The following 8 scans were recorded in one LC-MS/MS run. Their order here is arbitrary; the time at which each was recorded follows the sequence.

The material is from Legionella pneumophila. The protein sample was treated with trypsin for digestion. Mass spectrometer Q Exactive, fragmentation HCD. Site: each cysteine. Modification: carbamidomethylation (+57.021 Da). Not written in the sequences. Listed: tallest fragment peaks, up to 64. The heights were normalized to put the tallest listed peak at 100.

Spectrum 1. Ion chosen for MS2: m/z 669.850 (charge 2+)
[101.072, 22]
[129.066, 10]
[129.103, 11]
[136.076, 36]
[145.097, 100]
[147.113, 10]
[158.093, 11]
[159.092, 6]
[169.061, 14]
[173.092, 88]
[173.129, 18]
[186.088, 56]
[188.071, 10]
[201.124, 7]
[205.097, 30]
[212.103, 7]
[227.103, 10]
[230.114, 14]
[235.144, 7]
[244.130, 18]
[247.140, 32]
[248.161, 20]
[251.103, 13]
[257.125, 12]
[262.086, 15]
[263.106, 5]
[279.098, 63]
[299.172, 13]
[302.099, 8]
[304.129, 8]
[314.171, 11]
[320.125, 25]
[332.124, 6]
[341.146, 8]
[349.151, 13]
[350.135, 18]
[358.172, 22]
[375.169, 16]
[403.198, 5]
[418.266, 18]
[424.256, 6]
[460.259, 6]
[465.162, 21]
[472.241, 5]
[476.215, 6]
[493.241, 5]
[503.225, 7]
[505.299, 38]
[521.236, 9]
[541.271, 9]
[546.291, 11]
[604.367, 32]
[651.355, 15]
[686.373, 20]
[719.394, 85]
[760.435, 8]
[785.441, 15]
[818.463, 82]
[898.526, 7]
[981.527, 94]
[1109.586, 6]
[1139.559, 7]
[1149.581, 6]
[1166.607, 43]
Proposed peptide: TAGQYVDVSGLTK, 99%
Interpreted peaks:
147.11,y1
248.16,y2
418.27,y4
505.30,y5
604.37,y6
719.39,y7
818.46,y8
981.53,y9
1109.59,y10
1166.61,y11
173.09,b2
230.11,b3
358.17,b4
521.24,b5
129.10,y1-H2O
546.29,y10-H2O²⁺
1149.58,y11-NH3
212.10,b3-H2O
341.15,b4-NH3
503.23,b5-H2O
145.10,a2
493.24,a5
129.07,AG internal
158.09,GQ-CO internal
186.09,GQ internal
244.13,VSG internal
257.13,AGQ internal
314.17,VDV internal
349.15,GQY internal
101.07,Q immonium
136.08,Y immonium
RT (min): 25.2

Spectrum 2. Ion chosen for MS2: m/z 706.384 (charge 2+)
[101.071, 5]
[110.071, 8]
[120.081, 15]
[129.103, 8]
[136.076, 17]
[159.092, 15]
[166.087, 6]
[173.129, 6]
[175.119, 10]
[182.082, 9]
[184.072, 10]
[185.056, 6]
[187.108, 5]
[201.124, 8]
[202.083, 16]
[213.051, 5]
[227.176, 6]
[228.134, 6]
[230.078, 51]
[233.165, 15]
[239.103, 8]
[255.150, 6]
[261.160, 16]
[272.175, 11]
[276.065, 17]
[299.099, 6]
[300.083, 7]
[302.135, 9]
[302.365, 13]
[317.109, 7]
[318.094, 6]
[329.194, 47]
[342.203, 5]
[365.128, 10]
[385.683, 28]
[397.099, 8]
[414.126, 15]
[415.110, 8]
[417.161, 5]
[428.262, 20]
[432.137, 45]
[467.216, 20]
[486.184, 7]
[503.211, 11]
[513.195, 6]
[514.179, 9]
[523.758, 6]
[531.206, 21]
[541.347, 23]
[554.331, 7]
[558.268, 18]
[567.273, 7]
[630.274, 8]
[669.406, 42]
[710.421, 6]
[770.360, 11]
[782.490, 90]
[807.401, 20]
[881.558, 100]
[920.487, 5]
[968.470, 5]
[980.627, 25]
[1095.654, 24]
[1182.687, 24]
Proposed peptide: NDSDVVLQIVGPR, 99%
Interpreted peaks:
175.12,y1
272.18,y2
329.19,y3
428.26,y4
541.35,y5
669.41,y6
782.49,y7
881.56,y8
980.63,y9
1095.65,y10
1182.69,y11
230.08,b2
317.11,b3
432.14,b4
531.21,b5
630.27,b6
213.05,b2-NH3
299.10,b3-H2O
300.08,b3-NH3
414.13,b4-H2O
415.11,b4-NH3
513.20,b5-H2O
514.18,b5-NH3
202.08,a2
503.21,a5
302.14,SDV internal
318.09,DSD internal
417.16,DSDV internal
101.07,Q immonium
RT (min): 35.9

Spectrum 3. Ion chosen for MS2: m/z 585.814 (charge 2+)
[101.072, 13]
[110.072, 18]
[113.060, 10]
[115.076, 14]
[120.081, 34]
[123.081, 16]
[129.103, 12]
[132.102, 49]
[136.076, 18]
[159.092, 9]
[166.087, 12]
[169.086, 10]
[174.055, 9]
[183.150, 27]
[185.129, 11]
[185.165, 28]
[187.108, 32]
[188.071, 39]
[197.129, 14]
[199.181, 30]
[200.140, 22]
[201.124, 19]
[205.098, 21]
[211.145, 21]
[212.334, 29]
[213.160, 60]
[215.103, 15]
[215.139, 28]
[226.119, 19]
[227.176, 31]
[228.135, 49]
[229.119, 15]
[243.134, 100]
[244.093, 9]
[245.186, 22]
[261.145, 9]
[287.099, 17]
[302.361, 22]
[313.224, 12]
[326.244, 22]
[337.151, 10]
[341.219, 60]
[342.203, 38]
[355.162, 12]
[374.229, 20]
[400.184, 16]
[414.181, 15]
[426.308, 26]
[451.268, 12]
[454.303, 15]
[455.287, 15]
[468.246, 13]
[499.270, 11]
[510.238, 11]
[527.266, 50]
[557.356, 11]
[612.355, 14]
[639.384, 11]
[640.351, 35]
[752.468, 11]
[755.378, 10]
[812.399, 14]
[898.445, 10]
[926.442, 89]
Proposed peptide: LPQGMIDGNLL, 99%
Interpreted peaks:
132.10,y1
245.19,y2
211.15,b2
527.27,b5
640.35,b6
755.38,b7
812.40,b8
926.44,b9
227.18,y2-H2O
341.22,y3-H2O
342.20,y3-NH3
510.24,b5-NH3
183.15,a2
499.27,a5
612.36,a6
898.45,a9
287.10,DGN internal
400.18,IDGN internal
414.18,PQGM internal
101.07,Q immonium
RT (min): 43.3

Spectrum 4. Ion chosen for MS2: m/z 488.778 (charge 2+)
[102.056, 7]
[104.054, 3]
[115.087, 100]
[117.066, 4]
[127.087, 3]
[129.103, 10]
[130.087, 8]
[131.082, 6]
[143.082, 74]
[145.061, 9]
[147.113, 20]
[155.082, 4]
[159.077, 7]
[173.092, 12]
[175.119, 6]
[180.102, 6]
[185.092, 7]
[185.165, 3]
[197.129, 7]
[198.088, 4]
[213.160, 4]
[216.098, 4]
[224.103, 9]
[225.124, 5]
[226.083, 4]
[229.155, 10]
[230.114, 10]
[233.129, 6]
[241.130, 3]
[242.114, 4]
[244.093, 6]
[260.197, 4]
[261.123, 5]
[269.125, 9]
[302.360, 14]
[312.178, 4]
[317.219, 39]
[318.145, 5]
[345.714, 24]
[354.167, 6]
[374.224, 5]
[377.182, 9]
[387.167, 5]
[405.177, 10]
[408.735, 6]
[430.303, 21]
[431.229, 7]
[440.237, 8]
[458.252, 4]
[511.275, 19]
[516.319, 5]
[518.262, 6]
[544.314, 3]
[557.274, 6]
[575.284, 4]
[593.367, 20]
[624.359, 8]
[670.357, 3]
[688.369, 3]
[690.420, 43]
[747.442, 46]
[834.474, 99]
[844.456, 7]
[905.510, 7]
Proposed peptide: AASGPYIGLK, 99%
Interpreted peaks:
147.11,y1
260.20,y2
317.22,y3
430.30,y4
593.37,y5
690.42,y6
345.71,y6²⁺
747.44,y7
374.22,y7²⁺
834.47,y8
905.51,y9
143.08,b2
230.11,b3
129.10,y1-H2O
130.09,y1-NH3
408.74,y8-H2O²⁺
269.13,b4-H2O
115.09,a2
117.07,SG-CO internal
127.09,GP-CO internal
131.08,AS-CO internal
145.06,SG internal
155.08,GP internal
159.08,AS internal
198.09,ASG-H2O internal
216.10,ASG internal
224.10,SGP-H2O internal
233.13,PY-CO internal
242.11,SGP internal
261.12,PY internal
318.15,GPY internal
405.18,SGPY internal
431.23,GPYI internal
544.31,PYIGL internal
RT (min): 21.6

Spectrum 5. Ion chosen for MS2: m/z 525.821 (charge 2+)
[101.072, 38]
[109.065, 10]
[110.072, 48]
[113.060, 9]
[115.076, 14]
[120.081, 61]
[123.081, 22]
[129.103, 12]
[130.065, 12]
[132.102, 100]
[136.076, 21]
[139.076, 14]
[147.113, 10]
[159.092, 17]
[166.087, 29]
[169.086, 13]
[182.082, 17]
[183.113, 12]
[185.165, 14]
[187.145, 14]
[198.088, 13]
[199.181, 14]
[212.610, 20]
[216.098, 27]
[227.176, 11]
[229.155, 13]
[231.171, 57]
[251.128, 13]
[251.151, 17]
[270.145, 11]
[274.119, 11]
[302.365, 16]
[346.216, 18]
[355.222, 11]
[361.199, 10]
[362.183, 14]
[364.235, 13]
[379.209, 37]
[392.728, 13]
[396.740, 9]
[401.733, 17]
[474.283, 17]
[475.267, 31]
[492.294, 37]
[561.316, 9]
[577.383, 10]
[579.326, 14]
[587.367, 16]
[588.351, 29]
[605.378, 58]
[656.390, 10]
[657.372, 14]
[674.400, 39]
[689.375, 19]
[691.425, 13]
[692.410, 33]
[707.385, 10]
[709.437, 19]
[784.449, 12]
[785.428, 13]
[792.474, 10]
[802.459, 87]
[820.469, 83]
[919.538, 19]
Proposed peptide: QLHLLSQVL, 99%
Interpreted peaks:
132.10,y1
231.17,y2
379.21,b3
492.29,b4
605.38,b5
692.41,b6
820.47,b7
919.54,b8
361.20,b3-H2O
362.18,b3-NH3
474.28,b4-H2O
475.27,b4-NH3
587.37,b5-H2O
588.35,b5-NH3
674.40,b6-H2O
802.46,b7-H2O
401.73,b7-H2O²⁺
101.07,a1
577.38,a5
792.47,a7
198.09,SQ-H2O internal
199.18,LL-CO internal
216.10,SQ internal
227.18,LL internal
251.15,LH internal
364.24,LHL internal
110.07,H immonium
RT (min): 39.9

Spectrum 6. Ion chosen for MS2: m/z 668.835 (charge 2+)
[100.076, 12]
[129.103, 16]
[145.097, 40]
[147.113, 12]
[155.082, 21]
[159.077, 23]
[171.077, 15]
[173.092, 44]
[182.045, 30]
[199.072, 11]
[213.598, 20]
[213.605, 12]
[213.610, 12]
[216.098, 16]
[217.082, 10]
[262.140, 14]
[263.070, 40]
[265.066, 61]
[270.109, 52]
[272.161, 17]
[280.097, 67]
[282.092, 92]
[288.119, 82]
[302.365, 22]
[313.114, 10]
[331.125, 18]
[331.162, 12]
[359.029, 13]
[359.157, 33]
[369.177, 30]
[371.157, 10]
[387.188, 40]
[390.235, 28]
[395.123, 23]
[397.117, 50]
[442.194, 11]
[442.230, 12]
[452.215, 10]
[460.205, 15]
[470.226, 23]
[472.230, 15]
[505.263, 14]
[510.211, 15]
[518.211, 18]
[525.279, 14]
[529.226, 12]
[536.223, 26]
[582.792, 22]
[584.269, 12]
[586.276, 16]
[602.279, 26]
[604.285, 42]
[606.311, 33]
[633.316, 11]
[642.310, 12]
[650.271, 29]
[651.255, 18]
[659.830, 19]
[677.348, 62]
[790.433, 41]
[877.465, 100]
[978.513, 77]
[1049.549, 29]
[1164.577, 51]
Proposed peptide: ATDATSLATDKDK, 99%
Interpreted peaks:
147.11,y1
262.14,y2
390.24,y3
505.26,y4
606.31,y5
677.35,y6
790.43,y7
877.47,y8
978.51,y9
1049.55,y10
525.28,y10²⁺
1164.58,y11
582.79,y11²⁺
633.32,y12²⁺
173.09,b2
288.12,b3
359.16,b4
460.21,b5
129.10,y1-H2O
155.08,b2-H2O
270.11,b3-H2O
442.19,b5-H2O
529.23,b6-H2O
642.31,b7-H2O
145.10,a2
331.16,a4
659.83,prec-H2O²⁺
199.07,TD-H2O internal
217.08,TD internal
272.16,SLA internal
RT (min): 10.3

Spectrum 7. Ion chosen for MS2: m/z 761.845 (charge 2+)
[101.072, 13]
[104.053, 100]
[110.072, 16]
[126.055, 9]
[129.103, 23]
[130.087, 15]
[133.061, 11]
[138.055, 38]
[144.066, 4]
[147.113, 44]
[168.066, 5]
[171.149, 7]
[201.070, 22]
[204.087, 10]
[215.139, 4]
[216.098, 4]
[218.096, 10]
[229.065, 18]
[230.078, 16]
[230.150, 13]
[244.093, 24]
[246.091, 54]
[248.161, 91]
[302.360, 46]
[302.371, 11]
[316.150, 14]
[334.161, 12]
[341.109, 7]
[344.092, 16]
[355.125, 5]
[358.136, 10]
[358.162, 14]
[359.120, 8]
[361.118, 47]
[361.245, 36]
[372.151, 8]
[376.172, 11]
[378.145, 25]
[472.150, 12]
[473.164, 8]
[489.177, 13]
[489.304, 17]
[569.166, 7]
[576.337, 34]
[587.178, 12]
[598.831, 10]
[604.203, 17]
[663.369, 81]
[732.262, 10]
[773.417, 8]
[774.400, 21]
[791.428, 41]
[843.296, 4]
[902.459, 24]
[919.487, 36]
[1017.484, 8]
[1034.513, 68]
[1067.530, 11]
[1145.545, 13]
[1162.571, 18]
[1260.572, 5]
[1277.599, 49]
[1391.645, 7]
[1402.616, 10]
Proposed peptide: MNDQDQQSSQITK, 99%
Interpreted peaks:
147.11,y1
248.16,y2
361.25,y3
489.30,y4
576.34,y5
663.37,y6
791.43,y7
919.49,y8
1034.51,y9
1162.57,y10
1277.60,y11
1391.65,y12
246.09,b2
361.12,b3
489.18,b4
604.20,b5
732.26,b6
129.10,y1-H2O
130.09,y1-NH3
230.15,y2-H2O
773.42,y7-H2O
774.40,y7-NH3
902.46,y8-NH3
1017.48,y9-NH3
1145.55,y10-NH3
1260.57,y11-NH3
229.07,b2-NH3
344.09,b3-NH3
472.15,b4-NH3
587.18,b5-NH3
843.30,b7-NH3
218.10,a2
215.14,IT internal
216.10,QS internal
230.08,ND internal
244.09,DQ internal
358.14,NDQ internal
359.12,DQD internal
372.15,QDQ internal
473.16,NDQD internal
101.07,Q immonium
104.05,M immonium
RT (min): 9.6

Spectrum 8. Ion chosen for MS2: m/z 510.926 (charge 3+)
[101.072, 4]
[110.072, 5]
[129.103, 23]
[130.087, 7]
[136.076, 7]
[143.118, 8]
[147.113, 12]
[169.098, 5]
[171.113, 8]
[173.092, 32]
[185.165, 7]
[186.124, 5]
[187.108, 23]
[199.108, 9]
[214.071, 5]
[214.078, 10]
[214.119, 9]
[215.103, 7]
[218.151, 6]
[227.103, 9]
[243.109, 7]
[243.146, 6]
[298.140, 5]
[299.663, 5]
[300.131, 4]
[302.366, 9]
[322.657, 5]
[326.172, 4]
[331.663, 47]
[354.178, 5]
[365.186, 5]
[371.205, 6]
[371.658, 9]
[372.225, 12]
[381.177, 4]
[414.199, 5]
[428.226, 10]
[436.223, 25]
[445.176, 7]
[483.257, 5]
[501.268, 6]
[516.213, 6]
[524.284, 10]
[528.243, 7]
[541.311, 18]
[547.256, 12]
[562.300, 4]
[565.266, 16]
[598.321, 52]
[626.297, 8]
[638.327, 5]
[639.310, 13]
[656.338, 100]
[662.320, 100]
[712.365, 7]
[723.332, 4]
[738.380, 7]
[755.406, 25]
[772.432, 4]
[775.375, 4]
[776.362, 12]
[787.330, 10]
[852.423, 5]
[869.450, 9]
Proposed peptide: KNQGIDVNPEAM[Oxidation]AK, 99%
Interpreted peaks:
147.11,y1
218.15,y2
365.19,y3
436.22,y4
565.27,y5
662.32,y6
331.66,y6²⁺
776.36,y7
243.15,b2
371.21,b3
428.23,b4
541.31,b5
656.34,b6
755.41,b7
869.45,b8
129.10,y1-H2O
130.09,y1-NH3
372.23,y4-CH4SO
501.27,y5-CH4SO
547.26,y5-H2O
598.32,y6-CH4SO
299.66,y6-CH4SO²⁺
322.66,y6-H2O²⁺
712.37,y7-CH4SO
354.18,b3-NH3
524.28,b5-NH3
638.33,b6-H2O
639.31,b6-NH3
738.38,b7-NH3
852.42,b8-NH3
143.12,GI-CO internal
171.11,GI internal
186.12,VN-CO internal
187.11,DV-CO internal
199.11,PE-CO internal
214.12,VN internal
215.10,DV internal
227.10,PE internal
243.11,NQ internal
298.14,PEA internal
300.13,NQG internal
414.20,QGID internal
445.18,PEAM[Oxidation] internal
516.21,PEAM[Oxidation]A internal
101.07,Q immonium
RT (min): 13.9